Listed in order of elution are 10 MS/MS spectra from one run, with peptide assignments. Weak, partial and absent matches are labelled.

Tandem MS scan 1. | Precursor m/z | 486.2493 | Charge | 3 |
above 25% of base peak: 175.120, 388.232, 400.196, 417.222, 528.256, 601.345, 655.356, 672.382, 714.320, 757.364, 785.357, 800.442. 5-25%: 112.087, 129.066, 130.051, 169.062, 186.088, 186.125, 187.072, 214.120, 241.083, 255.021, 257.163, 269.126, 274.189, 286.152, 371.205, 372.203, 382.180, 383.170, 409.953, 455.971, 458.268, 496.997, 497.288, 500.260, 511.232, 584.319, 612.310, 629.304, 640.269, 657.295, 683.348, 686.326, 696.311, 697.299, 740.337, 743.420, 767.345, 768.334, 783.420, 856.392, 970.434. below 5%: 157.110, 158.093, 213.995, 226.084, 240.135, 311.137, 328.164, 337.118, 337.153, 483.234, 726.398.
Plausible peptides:
1. RENQEGAANVNVR: confident, 99%
Fragment assignments: 112.087 Imm-R-NH3; 129.066 internal GA; 157.110 y1-H2O+; 158.093 y1-NH3+; 169.062 internal EG-H2O; 175.120 y1+; 186.088 internal AN; 186.125 internal NV-CO; 187.072 internal EG; 214.120 internal NV; 257.163 y2-NH3+; 269.126 b2-NH3+; 274.189 y2+; 286.152 b2+; 328.164 internal NVN; 371.205 y3-NH3+; 372.203 a3+; 383.170 b3-NH3+; 388.232 y3+; 400.196 b3+; 500.260 a4+; 511.232 b4-NH3+; 528.256 b4+; 584.319 y5-NH3+; 601.345 y5+; 629.304 a5+; 640.269 b5-NH3+; 655.356 y6-NH3+; 657.295 b5+; 672.382 y6+; 686.326 a6+; 696.311 b6-H2O+; 697.299 b6-NH3+; 714.320 b6+; 726.398 y7-NH3+; 743.420 y7+; 757.364 a7+; 767.345 b7-H2O+; 768.334 b7-NH3+; 783.420 y8-NH3+; 785.357 b7+; 800.442 y8+; 856.392 b8+; 970.434 b9+

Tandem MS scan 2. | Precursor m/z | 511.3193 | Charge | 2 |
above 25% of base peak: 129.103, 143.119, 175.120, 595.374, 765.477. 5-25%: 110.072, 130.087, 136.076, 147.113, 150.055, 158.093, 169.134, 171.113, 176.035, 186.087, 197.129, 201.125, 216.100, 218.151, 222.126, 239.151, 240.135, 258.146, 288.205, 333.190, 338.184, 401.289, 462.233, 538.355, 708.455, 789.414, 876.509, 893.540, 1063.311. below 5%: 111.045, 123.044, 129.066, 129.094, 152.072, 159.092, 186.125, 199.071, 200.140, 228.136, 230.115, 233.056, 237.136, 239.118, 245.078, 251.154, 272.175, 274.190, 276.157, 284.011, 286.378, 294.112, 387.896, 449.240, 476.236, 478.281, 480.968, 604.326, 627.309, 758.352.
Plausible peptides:
1. KQGIGHLLR: confident, 99%
Fragment assignments: 110.072 Imm-H; 158.093 y1-NH3+; 175.120 y1+; 228.136 internal GIG; 239.151 b2-H2O+; 240.135 b2-NH3+; 288.205 y2+; 401.289 y3+; 538.355 y4+; 595.374 y5+; 604.326 b6-NH3+; 708.455 y6+; 765.477 y7+; 876.509 y8-NH3+; 893.540 y8+

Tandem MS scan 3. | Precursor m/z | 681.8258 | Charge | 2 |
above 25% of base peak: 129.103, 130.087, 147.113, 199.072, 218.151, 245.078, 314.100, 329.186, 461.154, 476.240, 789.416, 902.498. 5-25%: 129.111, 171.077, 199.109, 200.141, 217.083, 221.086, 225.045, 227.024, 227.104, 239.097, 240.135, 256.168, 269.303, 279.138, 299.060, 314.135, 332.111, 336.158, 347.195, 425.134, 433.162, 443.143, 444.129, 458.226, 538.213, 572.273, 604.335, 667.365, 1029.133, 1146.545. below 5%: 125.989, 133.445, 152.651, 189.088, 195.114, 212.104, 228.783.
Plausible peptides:
1. N[+0.9840]TDELGQKEEAK: confident, 99%
Fragment assignments: 129.103 y1-H2O+; 130.087 y1-NH3+; 147.113 y1+; 189.088 a2+; 199.072 b2-H2O+; 200.141 y2-H2O+; 217.083 b2+; 218.151 y2+; 245.078 internal DE; 314.100 b3-H2O+; 329.186 y3-H2O+; 332.111 b3+; 347.195 y3+; 433.162 a4+; 443.143 b4-H2O+; 444.129 b4-NH3+; 458.226 y4-H2O+; 461.154 b4+; 476.240 y4+; 604.335 y5+; 789.416 y7+; 902.498 y8+

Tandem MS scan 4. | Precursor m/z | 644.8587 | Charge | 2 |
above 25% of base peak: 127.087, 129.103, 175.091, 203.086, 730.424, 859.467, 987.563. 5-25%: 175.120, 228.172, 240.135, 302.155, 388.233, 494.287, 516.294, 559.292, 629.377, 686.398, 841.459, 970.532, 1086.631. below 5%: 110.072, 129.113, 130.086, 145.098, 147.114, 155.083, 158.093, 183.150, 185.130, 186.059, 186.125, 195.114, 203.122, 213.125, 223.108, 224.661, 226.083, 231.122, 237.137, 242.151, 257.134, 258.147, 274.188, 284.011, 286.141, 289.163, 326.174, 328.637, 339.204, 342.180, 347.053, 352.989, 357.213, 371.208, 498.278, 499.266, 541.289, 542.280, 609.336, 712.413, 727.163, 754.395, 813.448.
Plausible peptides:
1. [+42.0106]-KMKETLQNVR: confident, 98%
Fragment assignments: 129.113 Imm-R; 158.093 y1-NH3+; 175.120 y1+; 240.135 internal KE-H2O; 242.151 internal LQ; 258.147 internal KE; 274.188 y2+; 302.155 b2+; 342.180 internal QNV; 371.208 y3-NH3+; 388.233 y3+; 494.287 y8++; 498.278 y4-H2O+; 499.266 y4-NH3+; 516.294 y4+; 559.292 b4+; 629.377 y5+; 712.413 y6-H2O+; 730.424 y6+; 841.459 y7-H2O+; 859.467 y7+; 970.532 y8-NH3+; 987.563 y8+

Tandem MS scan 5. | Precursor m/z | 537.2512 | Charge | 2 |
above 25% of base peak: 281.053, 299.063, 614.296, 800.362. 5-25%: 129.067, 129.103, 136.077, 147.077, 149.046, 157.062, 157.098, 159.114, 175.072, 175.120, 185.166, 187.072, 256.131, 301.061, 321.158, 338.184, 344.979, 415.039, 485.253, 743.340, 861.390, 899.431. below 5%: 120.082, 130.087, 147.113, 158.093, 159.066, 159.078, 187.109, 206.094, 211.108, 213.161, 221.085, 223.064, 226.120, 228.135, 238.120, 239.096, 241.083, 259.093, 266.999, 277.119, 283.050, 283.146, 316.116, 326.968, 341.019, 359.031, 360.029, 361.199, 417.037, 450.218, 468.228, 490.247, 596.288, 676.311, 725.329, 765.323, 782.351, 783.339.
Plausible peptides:
1. SSVGEEFYR: confident, 99%
Fragment assignments: 120.082 Imm-F; 129.103 internal VG-CO; 136.077 Imm-Y; 147.077 a2+; 157.062 b2-H2O+; 157.098 internal VG; 158.093 y1-NH3+; 159.078 internal GE-CO; 159.114 internal SV-CO; 175.072 b2+; 175.120 y1+; 187.072 internal GE; 187.109 internal SV; 241.083 internal EE-H2O; 256.131 b3-H2O+; 259.093 internal EE; 277.119 internal EF; 316.116 internal GEE; 321.158 y2-NH3+; 338.184 y2+; 450.218 y7++; 468.228 y3-NH3+; 485.253 y3+; 596.288 y4-H2O+; 614.296 y4+; 725.329 y5-H2O+; 743.340 y5+; 782.351 y6-H2O+; 783.339 y6-NH3+; 800.362 y6+; 899.431 y7+

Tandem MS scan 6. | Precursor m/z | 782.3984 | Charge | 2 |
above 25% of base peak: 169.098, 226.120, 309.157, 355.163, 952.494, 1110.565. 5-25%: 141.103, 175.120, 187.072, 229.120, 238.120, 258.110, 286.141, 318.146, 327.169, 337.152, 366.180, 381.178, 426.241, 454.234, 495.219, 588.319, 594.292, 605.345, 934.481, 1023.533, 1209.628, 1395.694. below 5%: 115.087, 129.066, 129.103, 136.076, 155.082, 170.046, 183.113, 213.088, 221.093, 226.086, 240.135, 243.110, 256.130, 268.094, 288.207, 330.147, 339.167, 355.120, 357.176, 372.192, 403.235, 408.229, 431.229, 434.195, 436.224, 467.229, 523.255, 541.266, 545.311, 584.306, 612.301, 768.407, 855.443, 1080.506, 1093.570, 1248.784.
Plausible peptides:
1. PAGEVSAPSYPGYLR: confident, 99%
Fragment assignments: 129.066 internal AG; 136.076 Imm-Y; 141.103 a2+; 155.082 internal PG; 169.098 b2+; 175.120 y1+; 187.072 internal GE; 221.093 internal GY; 226.120 b3+; 229.120 internal EV; 238.120 internal SAP-H2O; 256.130 internal SAP; 258.110 internal AGE; 286.141 internal GEV; 288.207 y2+; 318.146 internal YPG; 327.169 a4+; 337.152 b4-H2O+; 355.163 b4+; 357.176 internal AGEV; 426.241 a5+; 431.229 internal PGYL; 436.224 b5-H2O+; 454.234 b5+; 523.255 b6-H2O+; 541.266 b6+; 584.306 a7+; 588.319 y5-NH3+; 594.292 b7-H2O+; 605.345 y5+; 612.301 b7+; 768.407 y6+; 855.443 y7+; 934.481 y8-H2O+; 952.494 y8+; 1023.533 y9+; 1110.565 y10+; 1209.628 y11+; 1395.694 y13+

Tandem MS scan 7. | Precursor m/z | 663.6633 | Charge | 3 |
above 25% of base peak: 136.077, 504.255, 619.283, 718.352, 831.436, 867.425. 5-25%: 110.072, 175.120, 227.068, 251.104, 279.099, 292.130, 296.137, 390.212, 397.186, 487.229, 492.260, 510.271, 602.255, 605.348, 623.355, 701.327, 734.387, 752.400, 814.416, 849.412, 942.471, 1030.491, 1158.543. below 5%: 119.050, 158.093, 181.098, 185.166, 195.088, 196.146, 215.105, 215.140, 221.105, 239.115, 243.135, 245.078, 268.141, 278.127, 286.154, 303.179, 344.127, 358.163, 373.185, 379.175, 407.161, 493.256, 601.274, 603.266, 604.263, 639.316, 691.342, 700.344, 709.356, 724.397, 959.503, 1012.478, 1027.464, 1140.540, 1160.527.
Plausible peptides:
1. TGHTLLEDYQIVDNSQR: confident, 99%
Fragment assignments: 110.072 Imm-H; 136.077 Imm-Y; 158.093 y1-NH3+; 175.120 y1+; 195.088 internal GH; 215.105 internal VD; 215.140 internal TL; 221.105 internal HT-H2O; 227.068 internal ED-H2O; 239.115 internal HT; 243.135 internal LE; 245.078 internal ED; 251.104 internal DY-CO; 268.141 a3+; 278.127 b3-H2O+; 279.099 internal DY; 286.154 y2-NH3+; 292.130 internal YQ; 296.137 b3+; 303.179 y2+; 358.163 internal LED; 373.185 y3-NH3+; 379.175 b4-H2O+; 390.212 y3+; 397.186 b4+; 407.161 internal DYQ; 487.229 y4-NH3+; 492.260 b5-H2O+; 504.255 y4+; 510.271 b5+; 601.274 y5-H2O+; 602.255 y5-NH3+; 605.348 b6-H2O+; 619.283 y5+; 623.355 b6+; 700.344 y6-H2O+; 701.327 y6-NH3+; 718.352 y6+; 734.387 b7-H2O+; 752.400 b7+; 814.416 y7-NH3+; 831.436 y7+; 849.412 b8-H2O+; 867.425 b8+; 942.471 y8-NH3+; 959.503 y8+; 1012.478 b9-H2O+; 1030.491 b9+; 1140.540 b10-H2O+; 1158.543 b10+

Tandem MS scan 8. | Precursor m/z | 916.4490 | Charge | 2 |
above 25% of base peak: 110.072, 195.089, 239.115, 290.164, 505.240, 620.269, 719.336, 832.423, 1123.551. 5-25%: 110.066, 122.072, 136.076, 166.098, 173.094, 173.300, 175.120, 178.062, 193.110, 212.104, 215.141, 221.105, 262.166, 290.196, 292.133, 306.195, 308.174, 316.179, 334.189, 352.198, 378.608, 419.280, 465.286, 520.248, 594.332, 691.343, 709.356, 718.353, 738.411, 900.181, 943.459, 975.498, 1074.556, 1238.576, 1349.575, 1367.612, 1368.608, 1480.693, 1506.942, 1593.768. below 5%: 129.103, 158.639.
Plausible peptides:
1. HTLLEDYQIVDNSQ[+0.9840]R: leaning, 70%
2. HTLLEDYQIVDN[+0.9840]SQR: doubtful, 30%
Fragment assignments, assuming the first: 110.072 Imm-H; 136.076 Imm-Y; 175.120 y1+; 215.141 internal TL; 221.105 b2-H2O+; 239.115 b2+; 292.133 internal YQ; 334.189 b3-H2O+; 352.198 b3+; 465.286 b4+; 505.240 y4+; 520.248 internal DYQI; 594.332 b5+; 620.269 y5+; 691.343 b6-H2O+; 709.356 b6+; 719.336 y6+; 832.423 y7+; 943.459 y8-NH3+; 1123.551 y9+; 1238.576 y10+; 1367.612 y11+; 1368.608 y11+ isotope; 1480.693 y12+; 1593.768 y13+

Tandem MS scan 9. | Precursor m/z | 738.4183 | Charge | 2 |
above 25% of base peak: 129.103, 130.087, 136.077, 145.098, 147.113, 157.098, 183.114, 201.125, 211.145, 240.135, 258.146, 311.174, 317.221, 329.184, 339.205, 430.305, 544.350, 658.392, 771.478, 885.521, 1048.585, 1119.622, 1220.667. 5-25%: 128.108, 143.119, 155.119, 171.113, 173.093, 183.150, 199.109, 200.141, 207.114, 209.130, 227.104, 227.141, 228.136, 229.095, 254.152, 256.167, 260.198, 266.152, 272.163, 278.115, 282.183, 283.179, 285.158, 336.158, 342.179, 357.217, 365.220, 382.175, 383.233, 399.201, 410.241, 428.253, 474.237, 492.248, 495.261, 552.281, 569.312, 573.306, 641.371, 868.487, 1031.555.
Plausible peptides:
1. VGVTAYNINNIGIK: confident, 99%
Fragment assignments: 129.103 a2+; 130.087 y1-NH3+; 136.077 Imm-Y; 143.119 internal IG-CO; 145.098 internal TA-CO; 147.113 y1+; 157.098 b2+; 171.113 internal IG; 173.093 internal TA; 183.114 internal VT-H2O; 200.141 internal NI-CO; 201.125 internal VT; 228.136 internal NI; 229.095 internal NN; 240.135 internal GVT-H2O; 254.152 internal VTA-H2O; 256.167 b3+; 258.146 internal GVT; 260.198 y2+; 272.163 internal VTA; 278.115 internal YN; 285.158 internal NIG; 317.221 y3+; 329.184 internal GVTA; 336.158 internal TAY; 339.205 b4-H2O+; 342.179 internal NIN; 357.217 b4+; 399.201 internal NNIG; 410.241 b5-H2O+; 428.253 b5+; 430.305 y4+; 544.350 y5+; 573.306 b6-H2O+; 641.371 y6-NH3+; 658.392 y6+; 771.478 y7+; 868.487 y8-NH3+; 885.521 y8+; 1031.555 y9-NH3+; 1048.585 y9+; 1119.622 y10+; 1220.667 y11+

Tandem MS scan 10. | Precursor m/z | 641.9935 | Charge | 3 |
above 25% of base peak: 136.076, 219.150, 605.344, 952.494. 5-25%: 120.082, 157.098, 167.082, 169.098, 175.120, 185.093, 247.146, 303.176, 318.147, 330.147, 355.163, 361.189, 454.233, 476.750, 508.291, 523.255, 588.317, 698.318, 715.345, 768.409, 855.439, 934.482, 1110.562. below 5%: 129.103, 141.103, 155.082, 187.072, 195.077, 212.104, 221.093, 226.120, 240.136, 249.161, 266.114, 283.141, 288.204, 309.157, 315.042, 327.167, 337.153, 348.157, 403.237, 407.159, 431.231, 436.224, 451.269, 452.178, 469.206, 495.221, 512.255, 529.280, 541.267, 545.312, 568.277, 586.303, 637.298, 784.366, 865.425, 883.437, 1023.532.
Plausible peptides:
1. FVNPAGEVSAPSYPGYLR: confident, 99%
Fragment assignments: 120.082 Imm-F; 136.076 Imm-Y; 141.103 internal PA-CO; 155.082 internal PG; 157.098 internal PS-CO; 167.082 internal PS-H2O; 169.098 internal PA; 175.120 y1+; 185.093 internal PS; 187.072 internal GE; 212.104 internal NP; 219.150 a2+; 221.093 internal GY; 226.120 internal PAG; 247.146 b2+; 283.141 internal NPA; 288.204 y2+; 303.176 y5++; 318.147 internal YPG; 330.147 internal PSY-H2O; 348.157 internal PSY; 355.163 internal PAGE; 361.189 b3+; 431.231 internal PGYL; 451.269 y3+; 454.233 internal PAGEV; 476.750 y8++; 508.291 y4+; 512.255 b5-NH3+; 529.280 b5+; 541.267 internal PAGEVS; 586.303 b6+; 588.317 y5-NH3+; 605.344 y5+; 698.318 b7-NH3+; 715.345 b7+; 768.409 y6+; 855.439 y7+; 883.437 b9-H2O+; 934.482 y8-H2O+; 952.494 y8+; 1023.532 y9+; 1110.562 y10+

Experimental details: The sample material stems from Homo sapiens. Spectra were acquired by HCD fragmentation.